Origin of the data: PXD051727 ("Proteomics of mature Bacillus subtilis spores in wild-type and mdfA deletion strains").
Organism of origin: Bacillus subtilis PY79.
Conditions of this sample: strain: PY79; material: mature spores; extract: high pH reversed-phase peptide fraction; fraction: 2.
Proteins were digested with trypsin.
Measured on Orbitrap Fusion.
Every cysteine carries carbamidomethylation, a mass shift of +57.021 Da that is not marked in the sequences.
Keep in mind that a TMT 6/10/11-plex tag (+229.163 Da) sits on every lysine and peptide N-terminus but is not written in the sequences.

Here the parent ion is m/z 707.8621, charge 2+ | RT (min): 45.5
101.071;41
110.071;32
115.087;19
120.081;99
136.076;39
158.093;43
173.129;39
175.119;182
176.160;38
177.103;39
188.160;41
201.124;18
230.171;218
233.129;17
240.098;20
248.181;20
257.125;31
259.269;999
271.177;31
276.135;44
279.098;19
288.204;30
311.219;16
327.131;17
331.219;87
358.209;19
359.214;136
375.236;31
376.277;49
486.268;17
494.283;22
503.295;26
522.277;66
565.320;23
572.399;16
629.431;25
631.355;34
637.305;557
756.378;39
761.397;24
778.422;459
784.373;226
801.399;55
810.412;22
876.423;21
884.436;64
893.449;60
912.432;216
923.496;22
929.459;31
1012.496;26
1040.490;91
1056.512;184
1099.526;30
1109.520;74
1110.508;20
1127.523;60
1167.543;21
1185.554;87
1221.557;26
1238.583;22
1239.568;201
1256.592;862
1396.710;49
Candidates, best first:
  EYDFQQSIR (secure, 99%)
Molecular formula: C60[13C]4H96N15[15N]O20 | Share of listed intensity explained: 55% | Protein match: Uncharacterized protein YozQ (yozQ, Q7WY68) | Location: 22-30 | Order not fixed by the main ion series: none
Annotated peaks: 637.305 b3 | 778.422 y6 | 784.373 b4 | 230.171 cleaved tag | 912.432 b5 | 1056.512 y8 | 175.119 y1 | 359.214 b1 | 120.081 imm. F | 1040.490 b6 | 331.219 a1 | 1109.520 b7-H2O | 522.277 b2 | 884.436 a5 | 893.449 y7 | 1127.523 b7 | 276.135 internal-FQ | 158.093 y1-NH3 | 101.071 imm. Q | 136.076 imm. Y | 173.129 internal-SI-CO | 756.378 a4 | 631.355 y5 | 271.177 y2-NH3 | 257.125 internal-QQ | 375.236 y3 | 1099.526 a7 | 288.204 y2 | 503.295 y4 | 1012.496 a6 | 761.397 y6-NH3 | 494.283 a2 | 876.423 y7-NH3 | 358.209 y3-NH3 | 279.098 internal-YD | 201.124 internal-SI | 486.268 y4-NH3